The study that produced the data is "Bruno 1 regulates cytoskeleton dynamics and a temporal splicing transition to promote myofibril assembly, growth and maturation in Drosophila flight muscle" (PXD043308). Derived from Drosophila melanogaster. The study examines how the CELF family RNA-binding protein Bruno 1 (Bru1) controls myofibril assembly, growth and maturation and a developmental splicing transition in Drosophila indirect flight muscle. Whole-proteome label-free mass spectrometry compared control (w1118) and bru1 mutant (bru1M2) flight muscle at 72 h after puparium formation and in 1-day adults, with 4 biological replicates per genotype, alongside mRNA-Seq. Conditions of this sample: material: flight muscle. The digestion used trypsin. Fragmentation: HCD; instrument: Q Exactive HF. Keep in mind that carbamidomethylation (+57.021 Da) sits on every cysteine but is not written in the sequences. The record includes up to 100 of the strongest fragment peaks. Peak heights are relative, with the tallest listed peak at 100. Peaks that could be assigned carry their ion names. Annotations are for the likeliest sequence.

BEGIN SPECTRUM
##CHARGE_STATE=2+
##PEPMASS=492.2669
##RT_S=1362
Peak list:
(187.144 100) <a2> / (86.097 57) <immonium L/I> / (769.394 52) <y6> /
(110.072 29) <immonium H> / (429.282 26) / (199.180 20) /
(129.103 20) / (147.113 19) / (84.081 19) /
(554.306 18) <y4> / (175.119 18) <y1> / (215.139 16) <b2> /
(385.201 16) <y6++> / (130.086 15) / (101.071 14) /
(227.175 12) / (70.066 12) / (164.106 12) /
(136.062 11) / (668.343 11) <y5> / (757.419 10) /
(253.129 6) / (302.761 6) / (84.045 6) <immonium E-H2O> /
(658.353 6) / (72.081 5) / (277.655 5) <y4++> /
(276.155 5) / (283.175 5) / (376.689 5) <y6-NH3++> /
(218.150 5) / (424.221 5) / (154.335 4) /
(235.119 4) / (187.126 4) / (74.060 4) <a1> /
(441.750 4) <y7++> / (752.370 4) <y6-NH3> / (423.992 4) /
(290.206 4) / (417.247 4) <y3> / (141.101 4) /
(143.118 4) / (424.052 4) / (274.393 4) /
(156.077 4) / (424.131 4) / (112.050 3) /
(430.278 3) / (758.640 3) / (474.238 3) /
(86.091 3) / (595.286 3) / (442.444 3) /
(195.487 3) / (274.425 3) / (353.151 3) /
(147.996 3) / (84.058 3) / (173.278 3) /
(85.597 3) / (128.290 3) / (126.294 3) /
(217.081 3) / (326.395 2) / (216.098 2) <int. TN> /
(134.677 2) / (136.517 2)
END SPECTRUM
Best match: TITNHLER (99%)
Modifications: none; Monoisotopic mass: 982.5196 Da; Precursor error: -0.4 ppm; Bonds covered: 6 of 7; Source protein: Ankyrin (Ank, Q24241); Protein's organism: Drosophila melanogaster; Precursor neutral mass: 982.519 Da